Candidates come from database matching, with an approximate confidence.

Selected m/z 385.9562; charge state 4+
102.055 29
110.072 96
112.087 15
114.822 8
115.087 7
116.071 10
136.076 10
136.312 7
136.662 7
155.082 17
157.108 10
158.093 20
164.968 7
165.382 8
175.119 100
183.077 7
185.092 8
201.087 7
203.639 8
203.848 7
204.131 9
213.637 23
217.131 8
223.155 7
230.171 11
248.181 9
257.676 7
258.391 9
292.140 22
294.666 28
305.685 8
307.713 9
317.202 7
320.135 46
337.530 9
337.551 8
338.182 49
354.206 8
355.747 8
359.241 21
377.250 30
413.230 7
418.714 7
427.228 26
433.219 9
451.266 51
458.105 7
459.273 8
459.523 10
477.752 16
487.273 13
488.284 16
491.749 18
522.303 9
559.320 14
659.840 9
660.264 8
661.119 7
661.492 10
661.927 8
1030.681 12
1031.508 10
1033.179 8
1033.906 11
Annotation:
ion	m/z
y1 +R	175.119
y3 +AL	359.241
y4 +E	488.284
y5 +A	559.320
b3++ +[+229.1629]-RSH	305.685
b5++ +EN	427.228
b6++ +E	491.749
y1-H2O	157.108
y1-NH3	158.093
b5-NH3++	418.714
imm(E)	102.055
imm(H)	110.072
imm(R-NH3)	112.087
whole tag	230.171
Potential peptides:
  [+229.1629]-RSHENEAEALR: 99%
Calculated mass: 1539.7957 Da
Explained intensity: 38%
Bonds covered: 6 of 10
From protein: Unconventional myosin-Va (Myo5a, Q99104)
Residues: 1331-1341
Species: Mus musculus
Residues whose order the peaks leave open: R1-H3, E4-N5, A9-L10

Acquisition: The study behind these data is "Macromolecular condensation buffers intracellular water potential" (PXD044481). The sample under study is from Mus musculus. Sample details: material: primary lung fibroblasts; tmt channels: control, hypoosmotic, hyperosmotic, low temperature, high temperature (duplicates) mixed in one run. Enzymatic digestion was performed using trypsin. Setup: Q Exactive, HCD.